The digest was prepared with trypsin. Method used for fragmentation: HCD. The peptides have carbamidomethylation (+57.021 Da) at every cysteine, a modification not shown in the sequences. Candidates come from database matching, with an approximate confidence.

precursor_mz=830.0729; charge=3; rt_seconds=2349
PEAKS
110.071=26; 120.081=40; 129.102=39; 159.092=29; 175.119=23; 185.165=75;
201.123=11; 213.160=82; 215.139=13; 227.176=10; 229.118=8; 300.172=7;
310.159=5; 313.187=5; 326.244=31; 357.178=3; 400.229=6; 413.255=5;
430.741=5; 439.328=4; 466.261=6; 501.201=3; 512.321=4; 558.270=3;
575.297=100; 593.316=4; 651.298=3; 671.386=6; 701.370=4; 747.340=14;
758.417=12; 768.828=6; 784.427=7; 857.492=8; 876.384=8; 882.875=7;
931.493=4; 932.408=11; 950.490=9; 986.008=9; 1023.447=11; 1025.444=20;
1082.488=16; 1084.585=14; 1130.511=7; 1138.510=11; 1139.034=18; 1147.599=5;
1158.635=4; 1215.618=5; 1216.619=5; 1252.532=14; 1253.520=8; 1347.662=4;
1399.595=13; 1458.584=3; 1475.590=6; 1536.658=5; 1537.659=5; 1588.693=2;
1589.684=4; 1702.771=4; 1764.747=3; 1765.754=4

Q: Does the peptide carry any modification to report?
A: The answer is no.

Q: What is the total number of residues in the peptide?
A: It contains 21 residues.

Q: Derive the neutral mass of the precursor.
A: Neutral mass: 2487.197 Da; formula: (m/z − 1.00728) × 3.

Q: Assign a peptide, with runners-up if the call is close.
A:
1. IVLLWVNNHFNDFEGDPAMTR | firm, 99%

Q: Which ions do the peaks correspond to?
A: 110.071 H immonium, 120.081 F immonium, 159.092 W immonium, 175.119 y1+, 185.165 a2+, 213.160 b2+, 227.176 internal-LL, 300.172 internal-LW, 326.244 b3+, 413.255 internal-LLW, 439.328 b4+, 512.321 internal-VLLW, 558.270 y5-NH3+, 575.297 y5+, 747.340 y7+, 768.828 y13++, 876.384 y8+, 882.875 y15++, 932.408 y16++, 1023.447 y9+, 1025.444 y17++, 1252.532 y11+, 1399.595 y12+, 1536.658 y13+, 1537.659 y13+ M+1, 1764.747 y15+, 1765.754 y15+ M+1